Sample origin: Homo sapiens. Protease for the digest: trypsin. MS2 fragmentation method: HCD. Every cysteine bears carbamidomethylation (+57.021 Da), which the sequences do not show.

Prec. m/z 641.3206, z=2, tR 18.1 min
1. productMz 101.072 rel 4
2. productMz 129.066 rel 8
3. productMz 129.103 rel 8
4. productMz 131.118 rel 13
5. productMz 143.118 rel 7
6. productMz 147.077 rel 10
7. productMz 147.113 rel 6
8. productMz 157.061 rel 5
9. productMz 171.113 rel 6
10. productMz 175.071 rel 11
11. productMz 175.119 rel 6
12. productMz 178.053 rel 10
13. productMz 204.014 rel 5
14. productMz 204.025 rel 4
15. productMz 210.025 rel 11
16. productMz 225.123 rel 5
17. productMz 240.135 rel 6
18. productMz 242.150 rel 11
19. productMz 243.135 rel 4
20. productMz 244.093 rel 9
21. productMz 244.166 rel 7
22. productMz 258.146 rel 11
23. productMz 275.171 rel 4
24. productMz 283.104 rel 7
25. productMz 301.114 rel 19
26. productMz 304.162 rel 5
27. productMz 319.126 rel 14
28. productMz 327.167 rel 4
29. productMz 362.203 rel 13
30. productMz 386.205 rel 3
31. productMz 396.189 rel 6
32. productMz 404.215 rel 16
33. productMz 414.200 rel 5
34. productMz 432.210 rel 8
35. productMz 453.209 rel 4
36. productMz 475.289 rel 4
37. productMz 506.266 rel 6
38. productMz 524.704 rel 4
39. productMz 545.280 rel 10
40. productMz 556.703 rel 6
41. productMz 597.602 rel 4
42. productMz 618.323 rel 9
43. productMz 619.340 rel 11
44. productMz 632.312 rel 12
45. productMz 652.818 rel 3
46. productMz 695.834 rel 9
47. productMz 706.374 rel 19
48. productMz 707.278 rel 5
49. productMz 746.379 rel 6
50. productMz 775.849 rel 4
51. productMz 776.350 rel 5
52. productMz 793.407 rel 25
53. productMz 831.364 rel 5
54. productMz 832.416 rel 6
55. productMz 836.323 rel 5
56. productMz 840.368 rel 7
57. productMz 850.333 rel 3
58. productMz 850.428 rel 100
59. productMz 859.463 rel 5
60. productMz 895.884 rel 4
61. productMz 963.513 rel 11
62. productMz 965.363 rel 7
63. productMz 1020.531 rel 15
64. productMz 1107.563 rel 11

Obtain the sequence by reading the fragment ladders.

The precursor m/z of 641.3206 at charge 2+ translates to a neutral mass of 1280.627 Da.

y ladder from the C-terminus, baseline water + proton = 19.018:
y1 147.113: +128.095 = K
y2 275.171: +128.058 = Q
y3 362.203: +87.032 = S
y4 475.289: +113.086 = L/I
y6 619.340: +144.051 = a gap (could be G + S, in either order)
y7 706.374: +87.034 = S
y8 793.407: +87.033 = S
y9 850.428: +57.021 = G
y10 963.513: +113.085 = L/I
y11 1020.531: +57.018 = G
y12 1107.563: +87.032 = S
From the end of the y ladder to the whole peptide (MH+): 174.07 = a gap consistent with S + S

b series read N-terminus first; origin at a proton (1.007):
b2 175.071: +174.064 = a gap consistent with S + S
b4 319.126: +144.055 = a gap (could be G + S, in either order)
b5 432.210: +113.084 = L/I

Together the steps give (174.064 Da)SGLGSS(144.051 Da)LSQK, with each open stretch written as its mass. L is written for L/I.

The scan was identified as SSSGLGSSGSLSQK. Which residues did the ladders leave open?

174.064 = SS (calculated 174.064)
144.051 = GS (calculated 144.053)
The whole peptide comes to 1280.621 Da, against 1280.627 measured.

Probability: 0.99
Interpreted peaks: [(101.072, "imm Q"), (129.103, "y(1)-H2O"), (143.118, "int. GL-CO"), (147.077, "a(2)"), (147.113, "y(1)"), (157.061, "b(2)-H2O"), (171.113, "int. GL"), (175.071, "b(2)"), (244.093, "b(3)-H2O"), (258.146, "y(2)-NH3"), (275.171, "y(2)"), (301.114, "b(4)-H2O"), (319.126, "b(4)"), (362.203, "y(3)"), (404.215, "a(5)"), (414.200, "b(5)-H2O"), (432.210, "b(5)"), (475.289, "y(4)"), (545.280, "y(12)-H2O²⁺"), (619.340, "y(6)"), (632.312, "precursor-H2O²⁺"), (706.374, "y(7)"), (793.407, "y(8)"), (832.416, "y(9)-H2O"), (850.428, "y(9)"), (963.513, "y(10)"), (1020.531, "y(11)"), (1107.563, "y(12)")]